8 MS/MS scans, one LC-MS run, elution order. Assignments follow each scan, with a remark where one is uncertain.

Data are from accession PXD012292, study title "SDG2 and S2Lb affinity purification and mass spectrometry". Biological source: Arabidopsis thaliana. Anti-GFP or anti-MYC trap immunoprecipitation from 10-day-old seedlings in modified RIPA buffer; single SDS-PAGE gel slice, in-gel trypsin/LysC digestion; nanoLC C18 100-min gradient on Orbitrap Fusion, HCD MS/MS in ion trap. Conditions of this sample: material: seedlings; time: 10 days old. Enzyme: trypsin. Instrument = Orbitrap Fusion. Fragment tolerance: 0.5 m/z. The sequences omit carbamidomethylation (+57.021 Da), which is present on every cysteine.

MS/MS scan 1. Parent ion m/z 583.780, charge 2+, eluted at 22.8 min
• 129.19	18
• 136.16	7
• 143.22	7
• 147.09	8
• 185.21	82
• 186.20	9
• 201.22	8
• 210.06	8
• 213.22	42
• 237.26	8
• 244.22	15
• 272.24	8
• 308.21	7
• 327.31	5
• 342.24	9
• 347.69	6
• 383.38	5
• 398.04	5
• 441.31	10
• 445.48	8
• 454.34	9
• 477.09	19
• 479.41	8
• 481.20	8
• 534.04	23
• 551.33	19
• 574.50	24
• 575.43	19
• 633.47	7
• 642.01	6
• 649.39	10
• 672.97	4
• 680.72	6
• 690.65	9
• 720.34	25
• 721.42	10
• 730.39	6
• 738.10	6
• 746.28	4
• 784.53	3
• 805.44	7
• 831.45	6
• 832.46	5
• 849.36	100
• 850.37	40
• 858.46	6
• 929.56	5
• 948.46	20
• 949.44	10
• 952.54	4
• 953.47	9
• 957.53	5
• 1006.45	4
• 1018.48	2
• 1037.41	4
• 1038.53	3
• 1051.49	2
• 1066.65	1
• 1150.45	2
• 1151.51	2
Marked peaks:
- 147.09: y1
- 479.41: y4
- 129.19: b2
- 201.22: y2-NH3
- 784.53: b8-H2O
Possible sequences:
- AGGMELENFAK: 0.85
- other: 0.15
Elemental formula: C50H79N13O17S | Bonds covered: 3 of 10 | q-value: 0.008 | Protein match: Uncharacterized protein (AXX17_ATUG03430, A0A178U5J6) | Protein positions: 161-171 | Order taken from the database: A1-G2, G3-E7, N8-A10

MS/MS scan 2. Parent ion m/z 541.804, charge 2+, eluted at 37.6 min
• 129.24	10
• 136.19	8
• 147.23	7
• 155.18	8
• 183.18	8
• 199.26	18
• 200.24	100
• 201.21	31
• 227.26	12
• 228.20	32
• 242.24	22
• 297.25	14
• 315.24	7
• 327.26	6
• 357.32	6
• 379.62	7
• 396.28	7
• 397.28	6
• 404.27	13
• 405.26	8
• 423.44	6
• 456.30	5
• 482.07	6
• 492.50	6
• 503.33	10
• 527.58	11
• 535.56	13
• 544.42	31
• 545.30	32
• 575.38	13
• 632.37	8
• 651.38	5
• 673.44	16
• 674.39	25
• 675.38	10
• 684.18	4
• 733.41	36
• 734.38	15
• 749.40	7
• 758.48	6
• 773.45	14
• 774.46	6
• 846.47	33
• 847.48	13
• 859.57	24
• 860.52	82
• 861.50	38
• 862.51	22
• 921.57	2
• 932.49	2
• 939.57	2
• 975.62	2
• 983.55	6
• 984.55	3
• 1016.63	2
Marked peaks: no assignments
Possible sequences: no reliable match

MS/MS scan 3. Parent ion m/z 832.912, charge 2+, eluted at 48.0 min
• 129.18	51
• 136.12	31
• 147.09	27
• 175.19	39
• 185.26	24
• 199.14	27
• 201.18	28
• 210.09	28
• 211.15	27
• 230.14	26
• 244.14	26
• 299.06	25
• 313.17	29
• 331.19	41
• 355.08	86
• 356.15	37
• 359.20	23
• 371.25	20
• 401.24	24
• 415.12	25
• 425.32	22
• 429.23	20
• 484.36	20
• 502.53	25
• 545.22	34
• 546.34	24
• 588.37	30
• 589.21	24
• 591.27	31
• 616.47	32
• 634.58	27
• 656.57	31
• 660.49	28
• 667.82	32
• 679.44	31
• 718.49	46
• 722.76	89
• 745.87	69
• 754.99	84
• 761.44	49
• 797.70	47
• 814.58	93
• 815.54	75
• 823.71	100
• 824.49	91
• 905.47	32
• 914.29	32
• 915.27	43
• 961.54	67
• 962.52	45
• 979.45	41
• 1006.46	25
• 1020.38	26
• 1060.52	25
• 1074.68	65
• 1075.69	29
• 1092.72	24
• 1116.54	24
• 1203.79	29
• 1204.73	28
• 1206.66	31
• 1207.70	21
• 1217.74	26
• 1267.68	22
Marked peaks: no assignments
Possible sequences: unknown

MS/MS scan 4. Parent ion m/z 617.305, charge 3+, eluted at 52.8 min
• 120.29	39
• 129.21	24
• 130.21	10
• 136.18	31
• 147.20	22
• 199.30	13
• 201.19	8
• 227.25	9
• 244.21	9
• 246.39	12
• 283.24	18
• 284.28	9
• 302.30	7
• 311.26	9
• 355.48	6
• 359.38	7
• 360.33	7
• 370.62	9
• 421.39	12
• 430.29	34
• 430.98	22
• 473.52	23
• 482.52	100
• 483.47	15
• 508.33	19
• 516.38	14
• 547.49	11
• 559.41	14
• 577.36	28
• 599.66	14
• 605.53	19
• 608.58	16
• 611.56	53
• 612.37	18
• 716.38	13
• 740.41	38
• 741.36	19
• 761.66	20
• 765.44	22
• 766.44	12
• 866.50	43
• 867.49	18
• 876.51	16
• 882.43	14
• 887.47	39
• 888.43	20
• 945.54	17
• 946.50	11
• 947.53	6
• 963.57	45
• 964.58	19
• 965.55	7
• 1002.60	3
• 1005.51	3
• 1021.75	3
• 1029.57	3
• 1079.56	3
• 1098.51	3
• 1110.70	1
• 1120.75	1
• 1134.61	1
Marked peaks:
- 147.20: y1
- 246.39: y2
- 359.38: y3
- 765.44: y6
- 866.50: y7
- 963.57: y8
- 482.52: y8++
- 1110.70: y9
- 311.26: b2
- 740.41: b6
- 370.62: b6++
- 887.47: b7
- 129.21: y1-H2O
- 945.54: y8-H2O
- 473.52: y8-H2O++
- 761.66: y13-H2O++
- 283.24: a2
- 611.56: p-H2O+++
- 120.29: Imm-F
- 136.18: Imm-Y
- 741.36: b6 M+1
- 766.44: y6 M+1
- 867.49: y7 M+1
- 888.43: b7 M+1
- 946.50: y8-H2O M+1
- 964.58: y8 M+1
Possible sequences:
- YFKGEDFPTENYIVK: 0.95
Elemental formula: C88H124N18O26 | Bonds covered: 8 of 14 | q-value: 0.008 | Order taken from the database: Y1-F2, K3-D6, E10-Y12

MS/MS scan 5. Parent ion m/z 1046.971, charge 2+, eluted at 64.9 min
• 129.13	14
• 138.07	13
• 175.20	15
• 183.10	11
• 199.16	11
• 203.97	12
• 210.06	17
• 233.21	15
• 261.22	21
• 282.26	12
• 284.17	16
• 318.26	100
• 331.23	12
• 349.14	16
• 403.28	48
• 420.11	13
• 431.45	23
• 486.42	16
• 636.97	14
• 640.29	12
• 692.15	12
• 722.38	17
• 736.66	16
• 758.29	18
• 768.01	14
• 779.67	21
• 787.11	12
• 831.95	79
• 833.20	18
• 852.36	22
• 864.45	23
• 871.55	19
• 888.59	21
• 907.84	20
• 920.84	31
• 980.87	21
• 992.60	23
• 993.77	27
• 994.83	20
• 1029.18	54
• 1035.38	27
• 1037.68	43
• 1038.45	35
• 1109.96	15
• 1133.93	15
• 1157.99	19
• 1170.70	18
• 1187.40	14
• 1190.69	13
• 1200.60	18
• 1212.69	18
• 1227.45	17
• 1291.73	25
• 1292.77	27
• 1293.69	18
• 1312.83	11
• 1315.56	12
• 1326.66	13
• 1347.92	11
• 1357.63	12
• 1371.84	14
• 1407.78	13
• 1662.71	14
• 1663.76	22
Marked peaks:
- 349.14: y3
- 420.11: y4
- 852.36: y8
- 1662.71: y16
- 831.95: y16++
- 888.59: y17++
- 261.22: b2
- 318.26: b3
- 431.45: b4
- 736.66: b14++
- 331.23: y3-H2O
- 233.21: a2
- 403.28: a4 or y4-NH3
- 1037.68: p-H2O++
Possible sequences:
- IFGLPGDEKANVDDDSAQDS: 0.80
- other: 0.20

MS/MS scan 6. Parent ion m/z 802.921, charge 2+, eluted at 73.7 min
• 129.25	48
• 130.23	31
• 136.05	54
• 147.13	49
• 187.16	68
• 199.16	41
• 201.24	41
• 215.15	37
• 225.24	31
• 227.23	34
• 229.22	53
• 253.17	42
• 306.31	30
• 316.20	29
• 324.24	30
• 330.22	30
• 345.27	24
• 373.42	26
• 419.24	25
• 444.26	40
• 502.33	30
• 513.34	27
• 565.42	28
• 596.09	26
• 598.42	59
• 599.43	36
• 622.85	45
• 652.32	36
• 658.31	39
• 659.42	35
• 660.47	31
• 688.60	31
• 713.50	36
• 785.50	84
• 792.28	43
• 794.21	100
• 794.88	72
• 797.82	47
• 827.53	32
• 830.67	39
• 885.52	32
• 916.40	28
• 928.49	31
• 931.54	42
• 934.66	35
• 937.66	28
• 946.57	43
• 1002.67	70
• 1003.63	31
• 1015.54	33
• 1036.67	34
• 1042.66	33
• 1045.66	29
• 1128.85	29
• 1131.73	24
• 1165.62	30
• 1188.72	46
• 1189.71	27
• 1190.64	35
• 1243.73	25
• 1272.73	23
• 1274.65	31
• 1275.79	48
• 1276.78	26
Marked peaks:
- 147.13: y1
- 373.42: y3
- 502.33: y4
- 1002.67: y9
- 1131.73: y10
- 1188.72: y11
- 1275.79: y12
- 229.22: b2
- 330.22: b3
- 201.24: a2
- 794.21: p-H2O++
- 1003.63: y9 M+1
- 1189.71: y11 M+1
- 1276.78: y12 M+1
Possible sequences:
- LDTSGESSNVLELIK: 0.90
Elemental formula: C68H117N17O27 | Bonds covered: 8 of 14 | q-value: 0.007 | Order taken from the database: L1-D2, S7-L11

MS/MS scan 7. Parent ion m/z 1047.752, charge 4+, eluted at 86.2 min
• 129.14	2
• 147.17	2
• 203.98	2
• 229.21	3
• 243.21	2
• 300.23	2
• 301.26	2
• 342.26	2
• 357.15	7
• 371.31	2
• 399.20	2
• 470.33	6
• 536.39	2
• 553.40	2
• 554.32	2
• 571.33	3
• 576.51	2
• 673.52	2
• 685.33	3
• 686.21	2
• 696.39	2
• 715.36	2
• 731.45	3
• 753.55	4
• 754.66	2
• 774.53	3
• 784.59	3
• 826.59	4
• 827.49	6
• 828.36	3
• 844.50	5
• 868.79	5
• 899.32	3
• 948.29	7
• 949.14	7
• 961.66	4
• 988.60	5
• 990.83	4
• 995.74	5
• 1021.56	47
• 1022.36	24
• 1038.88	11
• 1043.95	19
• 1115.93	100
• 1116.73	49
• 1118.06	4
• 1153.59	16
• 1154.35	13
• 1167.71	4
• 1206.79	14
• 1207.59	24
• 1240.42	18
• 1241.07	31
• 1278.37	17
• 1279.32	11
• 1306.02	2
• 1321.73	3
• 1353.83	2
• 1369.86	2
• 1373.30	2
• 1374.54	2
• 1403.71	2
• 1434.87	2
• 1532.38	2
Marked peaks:
- 147.17: y1
- 576.51: y12++
- 1369.86: y14
- 1241.07: y22++
- 1021.56: y27+++
- 1115.93: y30+++
- 1278.37: y34+++
- 229.21: b3
- 357.15: b4
- 470.33: b5
- 571.33: b6
- 731.45: b7
- 844.50: b8
- 1321.73: b13
- 129.14: y1-H2O
- 553.40: b6-H2O
- 826.59: b8-H2O
- 1207.59: b12-NH3
- 1153.59: y31+++ or y21-H2O++
- 1206.79: y32+++ or b12-H2O
Possible sequences:
- NGGQLTCLPGEPPCLNRDEYVFWDAFHPSAAANTAIAK: 0.90
Elemental formula: C185H275N51O57S2 | Bonds covered: 12 of 37 | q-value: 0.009 | Order taken from the database: N1-G3, P9-E11, C14-N16, R17-D24, A25-F26, H27-A37

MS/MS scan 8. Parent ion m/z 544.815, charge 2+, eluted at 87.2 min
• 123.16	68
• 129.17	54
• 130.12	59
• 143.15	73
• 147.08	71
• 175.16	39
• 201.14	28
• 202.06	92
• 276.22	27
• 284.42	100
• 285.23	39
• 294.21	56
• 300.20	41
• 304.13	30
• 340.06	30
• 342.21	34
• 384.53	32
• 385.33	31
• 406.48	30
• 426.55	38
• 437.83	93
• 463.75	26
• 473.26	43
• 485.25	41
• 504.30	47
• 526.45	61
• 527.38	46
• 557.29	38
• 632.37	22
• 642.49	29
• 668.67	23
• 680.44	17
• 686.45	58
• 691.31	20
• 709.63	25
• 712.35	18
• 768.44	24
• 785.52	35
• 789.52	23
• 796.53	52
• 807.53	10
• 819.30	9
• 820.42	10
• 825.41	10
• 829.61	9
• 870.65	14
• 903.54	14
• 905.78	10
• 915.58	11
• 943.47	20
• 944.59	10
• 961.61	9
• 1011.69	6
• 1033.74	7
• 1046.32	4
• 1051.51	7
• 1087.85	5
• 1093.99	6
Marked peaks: no assignments
Possible sequences: not identified